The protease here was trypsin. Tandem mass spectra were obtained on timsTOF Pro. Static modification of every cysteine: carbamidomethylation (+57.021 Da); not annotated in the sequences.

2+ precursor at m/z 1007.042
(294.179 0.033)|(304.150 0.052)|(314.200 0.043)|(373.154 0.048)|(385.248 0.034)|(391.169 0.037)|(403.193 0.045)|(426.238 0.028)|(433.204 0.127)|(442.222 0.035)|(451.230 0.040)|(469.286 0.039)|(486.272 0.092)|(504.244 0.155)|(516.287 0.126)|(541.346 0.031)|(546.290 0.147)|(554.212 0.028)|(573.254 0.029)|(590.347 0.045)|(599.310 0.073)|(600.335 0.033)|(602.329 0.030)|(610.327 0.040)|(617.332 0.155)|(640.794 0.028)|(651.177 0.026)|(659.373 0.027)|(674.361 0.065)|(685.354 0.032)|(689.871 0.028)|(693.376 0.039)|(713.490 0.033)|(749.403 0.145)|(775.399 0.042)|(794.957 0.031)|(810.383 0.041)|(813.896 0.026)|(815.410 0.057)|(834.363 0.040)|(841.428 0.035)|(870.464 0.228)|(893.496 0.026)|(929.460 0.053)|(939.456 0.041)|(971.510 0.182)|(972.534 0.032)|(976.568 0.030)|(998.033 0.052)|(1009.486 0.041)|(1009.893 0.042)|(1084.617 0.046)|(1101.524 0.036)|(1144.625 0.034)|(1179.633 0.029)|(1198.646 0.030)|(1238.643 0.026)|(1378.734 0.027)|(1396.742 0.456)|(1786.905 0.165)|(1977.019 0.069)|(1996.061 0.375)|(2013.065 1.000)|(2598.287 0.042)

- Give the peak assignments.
  433.204 -> y3+ | 546.290 -> y4+ | 659.373 -> y5+ | 870.464 -> y7+ | 971.510 -> y8+ | 1084.617 -> y9+ | 1198.646 -> y10+ | 1396.742 -> y12+ | 749.403 -> y13++ | 1786.905 -> y16+ | 385.248 -> b4+ | 516.287 -> b5+ | 617.332 -> b6+ | 1378.734 -> y12-H2O+ | 689.871 -> y12-H2O++ | 841.428 -> y15-H2O++ | 998.033 -> precursor-H2O++ | 2013.065 -> precursor+ | 426.238 -> int PTNL

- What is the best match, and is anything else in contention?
  IISAMTPTNLTPNIIEER
Confidence: 0.99

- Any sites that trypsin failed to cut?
  The peptide contains none.

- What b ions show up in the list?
  b4, b5 and b6.

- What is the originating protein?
  ATP-dependent Clp protease proteolytic subunit (clpP, A0A1M6RHV8), residues 25 to 42.